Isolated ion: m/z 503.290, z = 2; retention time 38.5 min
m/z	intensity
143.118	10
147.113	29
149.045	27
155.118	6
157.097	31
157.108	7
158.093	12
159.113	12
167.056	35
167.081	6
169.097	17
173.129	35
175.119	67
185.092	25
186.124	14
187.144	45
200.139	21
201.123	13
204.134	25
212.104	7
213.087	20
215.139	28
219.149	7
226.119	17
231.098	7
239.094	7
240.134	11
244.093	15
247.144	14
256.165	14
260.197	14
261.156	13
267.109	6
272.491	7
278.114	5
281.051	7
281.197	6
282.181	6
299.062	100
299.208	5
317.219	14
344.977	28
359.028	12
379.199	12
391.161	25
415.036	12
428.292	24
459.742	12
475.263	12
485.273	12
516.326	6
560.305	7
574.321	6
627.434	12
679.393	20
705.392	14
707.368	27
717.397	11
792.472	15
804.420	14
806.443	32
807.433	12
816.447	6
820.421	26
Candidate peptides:
#1 AKVFDQIGK [99%]
Formula: C46H76N12O13
Bond coverage: 6 of 8
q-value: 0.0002
Source protein: Catalase (CAT, F7D854)
Residues: 133-141
Species: Equus caballus
Fragment ions: 147.11: y1, 186.12: y2-H2O, 200.14: b2, 204.13: y2, 281.20: b3-H2O, 282.18: b3-NH3, 299.21: b3, 317.22: y3, 560.31: y5, 707.37: y6, 806.44: y7

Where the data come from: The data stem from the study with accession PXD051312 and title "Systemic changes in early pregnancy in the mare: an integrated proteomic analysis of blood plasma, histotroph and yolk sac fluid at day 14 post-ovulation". Biological source: Equus caballus. The protease here was trypsin. Acquired with HCD fragmentation.